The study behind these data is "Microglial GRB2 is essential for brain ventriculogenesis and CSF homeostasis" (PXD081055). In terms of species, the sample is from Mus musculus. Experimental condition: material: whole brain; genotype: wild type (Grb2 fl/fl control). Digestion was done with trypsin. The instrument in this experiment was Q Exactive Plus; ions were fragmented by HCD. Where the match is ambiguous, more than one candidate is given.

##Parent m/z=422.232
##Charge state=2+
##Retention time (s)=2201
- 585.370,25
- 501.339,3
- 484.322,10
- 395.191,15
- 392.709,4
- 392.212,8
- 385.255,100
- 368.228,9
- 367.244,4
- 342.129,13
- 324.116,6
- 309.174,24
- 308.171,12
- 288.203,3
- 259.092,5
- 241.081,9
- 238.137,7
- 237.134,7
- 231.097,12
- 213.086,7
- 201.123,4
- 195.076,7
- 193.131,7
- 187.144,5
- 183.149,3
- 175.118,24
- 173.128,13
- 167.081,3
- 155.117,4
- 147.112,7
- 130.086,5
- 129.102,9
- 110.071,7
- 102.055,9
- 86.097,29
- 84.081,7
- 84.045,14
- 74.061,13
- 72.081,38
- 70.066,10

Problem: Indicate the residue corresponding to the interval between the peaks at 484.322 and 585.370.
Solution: The gap comes to 101.048. The residue that fits is threonine (T), residue mass 101.048.

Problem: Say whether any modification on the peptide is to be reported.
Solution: No.

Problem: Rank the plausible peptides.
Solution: EETVPLR
ID confidence: firm

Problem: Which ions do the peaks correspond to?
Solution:
70.07,imm(P)
72.08,imm(V)
74.06,imm(T)
84.05,imm(E-H2O)
86.10,imm(L/I)
102.06,a1
173.13,TV-CO internal
175.12,y1
201.12,TV internal
231.10,a2
241.08,b2-H2O
259.09,b2
288.20,y2
342.13,b3-H2O
367.24,y3-H2O
368.23,y3-NH3
385.26,y3
484.32,y4
585.37,y5